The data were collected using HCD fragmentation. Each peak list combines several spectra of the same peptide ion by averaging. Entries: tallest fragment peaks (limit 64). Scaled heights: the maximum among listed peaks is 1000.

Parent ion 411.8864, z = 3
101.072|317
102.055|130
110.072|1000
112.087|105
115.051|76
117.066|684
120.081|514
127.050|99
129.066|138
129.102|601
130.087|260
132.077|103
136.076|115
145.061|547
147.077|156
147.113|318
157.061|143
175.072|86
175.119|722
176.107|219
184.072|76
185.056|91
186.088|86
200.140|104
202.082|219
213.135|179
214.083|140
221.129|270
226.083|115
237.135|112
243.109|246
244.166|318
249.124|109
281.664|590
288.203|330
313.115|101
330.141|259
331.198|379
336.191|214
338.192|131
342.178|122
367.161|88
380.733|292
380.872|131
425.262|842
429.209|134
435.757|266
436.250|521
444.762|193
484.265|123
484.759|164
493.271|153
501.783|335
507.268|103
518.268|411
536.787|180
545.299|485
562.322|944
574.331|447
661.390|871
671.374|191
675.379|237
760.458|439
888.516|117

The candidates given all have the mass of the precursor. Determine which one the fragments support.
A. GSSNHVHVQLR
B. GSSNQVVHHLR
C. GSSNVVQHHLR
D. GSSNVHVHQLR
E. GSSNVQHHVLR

Option B, GSSNQVVHHLR.

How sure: firm
Peaks accounted for:
101.07: Q immonium
110.07: H immonium
112.09: R-NH3 immonium
117.07: a2
127.05: b2-H2O
145.06: b2
147.08: internal-SS-CO
157.06: internal-SS-H2O
175.07: internal-SS
175.12: y1
184.07: internal-SN-H2O
202.08: internal-SN
213.14: y3^2
214.08: b3-H2O
237.14: internal-VH
243.11: internal-NQ
281.66: y4^2
288.20: y2
330.14: internal-SNQ
331.20: y5^2
342.18: internal-NQV
380.73: y6^2
425.26: y3
429.21: internal-SNQV
436.25: y7-NH3^2
444.76: y7^2
493.27: y8-NH3^2
501.78: y8^2
536.79: y9-NH3^2
545.30: y9^2
562.32: y4
661.39: y5
760.46: y6
888.52: y7